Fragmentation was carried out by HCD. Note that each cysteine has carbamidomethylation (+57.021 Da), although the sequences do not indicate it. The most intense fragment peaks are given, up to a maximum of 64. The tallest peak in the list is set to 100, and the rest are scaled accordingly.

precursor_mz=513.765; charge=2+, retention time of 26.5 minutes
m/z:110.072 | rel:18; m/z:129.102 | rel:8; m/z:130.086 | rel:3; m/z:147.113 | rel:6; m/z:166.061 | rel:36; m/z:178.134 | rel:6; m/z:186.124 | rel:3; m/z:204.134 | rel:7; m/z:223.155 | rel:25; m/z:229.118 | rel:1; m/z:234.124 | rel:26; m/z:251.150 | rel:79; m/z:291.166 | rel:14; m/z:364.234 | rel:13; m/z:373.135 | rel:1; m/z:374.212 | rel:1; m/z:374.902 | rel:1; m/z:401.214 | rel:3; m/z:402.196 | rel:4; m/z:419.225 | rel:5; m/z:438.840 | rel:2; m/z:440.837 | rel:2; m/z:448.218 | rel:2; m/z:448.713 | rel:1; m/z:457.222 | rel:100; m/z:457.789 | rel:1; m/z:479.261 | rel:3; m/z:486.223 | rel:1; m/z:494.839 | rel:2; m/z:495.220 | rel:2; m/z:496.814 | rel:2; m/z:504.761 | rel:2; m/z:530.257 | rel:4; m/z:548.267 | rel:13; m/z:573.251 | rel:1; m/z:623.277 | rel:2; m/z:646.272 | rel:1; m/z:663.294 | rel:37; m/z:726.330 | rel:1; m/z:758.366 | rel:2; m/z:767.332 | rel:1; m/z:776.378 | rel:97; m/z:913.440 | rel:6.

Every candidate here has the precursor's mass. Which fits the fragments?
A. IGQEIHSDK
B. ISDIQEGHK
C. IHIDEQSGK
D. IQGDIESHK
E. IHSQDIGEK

It's C: IHIDEQSGK.

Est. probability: 99%
Explained peaks: [(457.22, "y8^2"), (776.38, "y7"), (251.15, "b2"), (663.29, "y6"), (223.16, "a2"), (110.07, "imm(H)"), (291.17, "y3"), (548.27, "y5"), (364.23, "b3"), (129.10, "y1-H2O"), (204.13, "y2"), (913.44, "y8"), (147.11, "y1"), (419.23, "y4"), (402.20, "y4-NH3"), (530.26, "y5-H2O"), (479.26, "b4"), (130.09, "y1-NH3"), (401.21, "y4-H2O"), (186.12, "y2-H2O"), (504.76, "parent-H2O^2"), (495.22, "int. HIDE"), (758.37, "y7-H2O"), (448.22, "y8-H2O^2"), (486.22, "int. IDEQ"), (448.71, "y8-NH3^2"), (229.12, "int. ID"), (373.14, "int. DEQ"), (646.27, "y6-NH3")]